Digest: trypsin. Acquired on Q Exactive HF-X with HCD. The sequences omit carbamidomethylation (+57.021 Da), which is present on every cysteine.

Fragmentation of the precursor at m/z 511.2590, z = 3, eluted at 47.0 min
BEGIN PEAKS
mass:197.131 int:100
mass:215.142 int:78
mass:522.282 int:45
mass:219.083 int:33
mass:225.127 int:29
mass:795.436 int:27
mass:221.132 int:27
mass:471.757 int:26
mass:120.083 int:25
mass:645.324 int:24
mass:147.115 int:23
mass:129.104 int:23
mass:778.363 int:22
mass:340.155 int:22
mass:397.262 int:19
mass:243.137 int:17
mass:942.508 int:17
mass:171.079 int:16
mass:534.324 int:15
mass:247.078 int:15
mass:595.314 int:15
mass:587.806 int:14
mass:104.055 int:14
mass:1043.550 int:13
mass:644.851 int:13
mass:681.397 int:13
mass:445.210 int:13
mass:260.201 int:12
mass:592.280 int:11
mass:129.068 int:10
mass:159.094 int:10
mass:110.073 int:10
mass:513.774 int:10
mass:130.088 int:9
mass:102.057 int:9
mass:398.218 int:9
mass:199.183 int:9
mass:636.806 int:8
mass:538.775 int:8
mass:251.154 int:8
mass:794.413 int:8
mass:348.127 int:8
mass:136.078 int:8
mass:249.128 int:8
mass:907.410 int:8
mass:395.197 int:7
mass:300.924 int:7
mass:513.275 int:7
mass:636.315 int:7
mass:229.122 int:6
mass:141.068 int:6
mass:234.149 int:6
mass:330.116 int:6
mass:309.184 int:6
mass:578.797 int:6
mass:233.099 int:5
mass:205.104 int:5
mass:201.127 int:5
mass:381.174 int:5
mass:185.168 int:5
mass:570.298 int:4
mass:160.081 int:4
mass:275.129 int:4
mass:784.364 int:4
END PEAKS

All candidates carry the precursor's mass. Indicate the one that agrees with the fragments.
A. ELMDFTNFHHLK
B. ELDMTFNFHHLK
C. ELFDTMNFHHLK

The answer is B, ELDMTFNFHHLK. The number of matched b and y ions is 9 for A, 12 for B and 7 for C.

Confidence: confident
Fragment annotation:
a1: 102.057
immonium M: 104.055
immonium H: 110.073
immonium F: 120.083
y1-H2O: 129.104
y1-NH3: 130.088
y1: 147.115
internal-LD-CO: 201.127
internal-MT-CO: 205.104
a2: 215.142
internal-DM-CO: 219.083
internal-TF-CO: 221.132
b2-H2O: 225.127
internal-LD: 229.122
internal-MT: 233.099
b2: 243.137
internal-DM: 247.078
internal-TF: 249.128
internal-HL: 251.154
y2: 260.201
internal-HH: 275.129
internal-DMT-H2O: 330.116
b3-H2O: 340.155
internal-DMT: 348.127
y3: 397.262
y6++: 398.218
y7++: 471.757
y8-H2O++: 513.275
y8-NH3++: 513.774
y8++: 522.282
y4: 534.324
y9-H2O++: 578.797
y9++: 587.806
y10-H2O++: 636.315
y10-NH3++: 636.806
y10++: 645.324
y5: 681.397
y6: 795.436
y7: 942.508
y8: 1043.550